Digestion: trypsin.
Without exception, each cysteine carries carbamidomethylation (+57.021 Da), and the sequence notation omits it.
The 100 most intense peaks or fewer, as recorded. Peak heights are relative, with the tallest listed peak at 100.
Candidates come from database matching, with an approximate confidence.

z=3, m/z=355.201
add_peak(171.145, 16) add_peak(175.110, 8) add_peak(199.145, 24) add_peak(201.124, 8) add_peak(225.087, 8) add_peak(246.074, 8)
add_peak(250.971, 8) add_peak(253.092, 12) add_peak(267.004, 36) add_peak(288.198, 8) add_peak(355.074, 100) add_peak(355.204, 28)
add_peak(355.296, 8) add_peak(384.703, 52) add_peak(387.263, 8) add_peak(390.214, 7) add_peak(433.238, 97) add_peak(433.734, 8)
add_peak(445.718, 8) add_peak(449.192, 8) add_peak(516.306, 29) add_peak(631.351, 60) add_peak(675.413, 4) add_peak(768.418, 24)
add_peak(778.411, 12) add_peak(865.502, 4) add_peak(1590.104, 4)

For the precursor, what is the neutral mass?
With 1.00728 as the proton mass, (m/z − 1.00728) × 3 = 1062.581 Da.

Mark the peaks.
171.15 a2, 199.15 b2, 253.09 internal-HD, 355.20 p 3+, 384.70 y6 2+, 387.26 y3, 433.24 y7 2+, 433.73 y7 2+ iso1, 516.31 y4, 631.35 y5, 768.42 y6

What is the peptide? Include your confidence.
VVPHDEIVR [99%]